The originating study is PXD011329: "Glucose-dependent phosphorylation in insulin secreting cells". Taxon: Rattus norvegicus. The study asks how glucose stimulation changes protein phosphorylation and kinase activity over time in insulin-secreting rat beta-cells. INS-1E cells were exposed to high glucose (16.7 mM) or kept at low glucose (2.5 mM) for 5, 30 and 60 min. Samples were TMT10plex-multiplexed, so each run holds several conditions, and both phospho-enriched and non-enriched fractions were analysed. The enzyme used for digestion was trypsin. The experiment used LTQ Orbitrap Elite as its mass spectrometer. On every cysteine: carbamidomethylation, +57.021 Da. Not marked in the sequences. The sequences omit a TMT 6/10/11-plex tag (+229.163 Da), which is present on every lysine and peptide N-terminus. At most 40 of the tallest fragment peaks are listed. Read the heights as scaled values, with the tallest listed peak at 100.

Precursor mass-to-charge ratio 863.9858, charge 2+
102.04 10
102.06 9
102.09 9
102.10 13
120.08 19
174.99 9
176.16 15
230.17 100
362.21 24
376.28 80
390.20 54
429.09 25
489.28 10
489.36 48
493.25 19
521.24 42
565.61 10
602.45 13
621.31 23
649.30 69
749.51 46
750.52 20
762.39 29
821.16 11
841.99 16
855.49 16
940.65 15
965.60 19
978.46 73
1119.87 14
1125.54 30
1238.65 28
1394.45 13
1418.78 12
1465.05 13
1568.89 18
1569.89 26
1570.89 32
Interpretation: CMQLTDFILK
ID confidence: near certain
Formula: C72[13C]8H133N15[15N]2O20S2
Bond coverage: 8 of 9
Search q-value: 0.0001
Residues the ladder does not order: T5-D6
What each peak is:
102.04 10 ?
102.06 9 ?
102.09 9 ?
102.10 13 ?
120.08 19 imm(F)
174.99 9 ?
176.16 15 ?
230.17 100 tag ion
362.21 24 a1
376.28 80 y1
390.20 54 b1
429.09 25 ?
489.28 10 ?
489.36 48 y2
493.25 19 a2
521.24 42 b2
565.61 10 ?
602.45 13 y3
621.31 23 a3
649.30 69 b3
749.51 46 y4
750.52 20 ?
762.39 29 b4
821.16 11 ?
841.99 16 ?
855.49 16 ?
940.65 15 ?
965.60 19 y6
978.46 73 b6
1119.87 14 ?
1125.54 30 b7
1238.65 28 ?
1394.45 13 ?
1418.78 12 ?
1465.05 13 ?
1568.89 18 ?
1569.89 26 ?
1570.89 32 ?